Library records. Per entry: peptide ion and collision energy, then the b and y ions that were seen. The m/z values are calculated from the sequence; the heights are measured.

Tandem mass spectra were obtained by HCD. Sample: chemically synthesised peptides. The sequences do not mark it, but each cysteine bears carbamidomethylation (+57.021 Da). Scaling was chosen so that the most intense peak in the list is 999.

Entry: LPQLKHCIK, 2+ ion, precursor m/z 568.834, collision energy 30
147.113[190] (y1)
211.144[80] (b2)
260.197[40] (y2)
339.203[100] (b3)
420.228[90] (y3)
439.239[120] (b7^2)
452.287[20] (b4)
463.766[30] (y7^2)
512.292[999] (y8^2)
557.286[140] (y4)
685.381[100] (y5)
798.465[170] (y6)
877.471[40] (b7)
926.524[80] (y7)
1023.577[30] (y8)

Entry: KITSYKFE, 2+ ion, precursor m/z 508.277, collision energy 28
148.060[99] (y1)
242.186[148] (b2)
295.129[284] (y2)
343.234[49] (b3)
423.224[173] (y3)
430.266[12] (b4)
434.750[123] (b7^2)
586.287[86] (y4)
593.329[123] (b5)
673.319[148] (y5)
721.424[197] (b6)
774.367[999] (y6)
868.493[37] (b7)
887.451[345] (y7)

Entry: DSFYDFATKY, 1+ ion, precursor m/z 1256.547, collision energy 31
203.066[130] (b2)
310.176[888] (y2)
350.135[999] (b3)
411.224[592] (y3)
482.261[518] (y4)
513.198[462] (b4)
628.225[703] (b5)
629.329[481] (y5)
744.356[166] (y6)
775.293[259] (b6)
846.330[204] (b7)
907.420[74] (y7)
947.378[74] (b8)
1054.488[37] (y8)
1075.473[19] (b9)
1141.520[55] (y9)

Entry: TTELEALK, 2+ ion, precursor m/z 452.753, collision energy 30
147.113[210] (y1)
203.103[370] (b2)
260.197[110] (y2)
331.234[190] (y3)
332.145[20] (b3)
402.229[80] (y7^2)
460.277[170] (y4)
573.361[440] (y5)
702.403[999] (y6)
803.451[290] (y7)

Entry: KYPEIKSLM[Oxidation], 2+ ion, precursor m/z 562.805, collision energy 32
166.053[291] (y1)
279.137[51] (y2)
292.166[228] (b2)
366.169[25] (y3)
417.225[443] (y7^2)
494.264[190] (y4)
498.757[63] (y8^2)
607.348[202] (y5)
631.345[38] (b5)
736.391[114] (y6)
759.440[13] (b6)
833.444[999] (y7)
996.507[101] (y8)

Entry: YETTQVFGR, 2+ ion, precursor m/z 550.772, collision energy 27
175.119[20] (y1)
232.140[100] (y2)
293.113[490] (b2)
303.672[20] (y5^2)
354.195[20] (y6^2)
379.209[210] (y3)
394.161[80] (b3)
404.719[30] (y7^2)
478.277[220] (y4)
606.336[220] (y5)
623.267[20] (b5)
707.383[280] (y6)
722.336[10] (b6)
808.431[999] (y7)
937.474[140] (y8)

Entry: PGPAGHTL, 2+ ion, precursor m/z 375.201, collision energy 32
132.102[153] (y1)
155.081[968] (b2)
233.150[418] (y2)
252.134[71] (b3)
259.130[530] (b6^2)
298.164[540] (y6^2)
309.653[184] (b7^2)
323.171[71] (b4)
326.674[51] (y7^2)
370.208[459] (y3)
380.193[398] (b5)
427.230[296] (y4)
498.267[408] (y5)
517.252[316] (b6)
595.320[459] (y6)
652.341[999] (y7)

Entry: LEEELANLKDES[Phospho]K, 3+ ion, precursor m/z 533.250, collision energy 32
147.113[869] (y1)
243.134[999] (b2)
372.177[210] (b3)
685.340[569] (b6)
726.319[180] (b12^2)
799.383[150] (b7)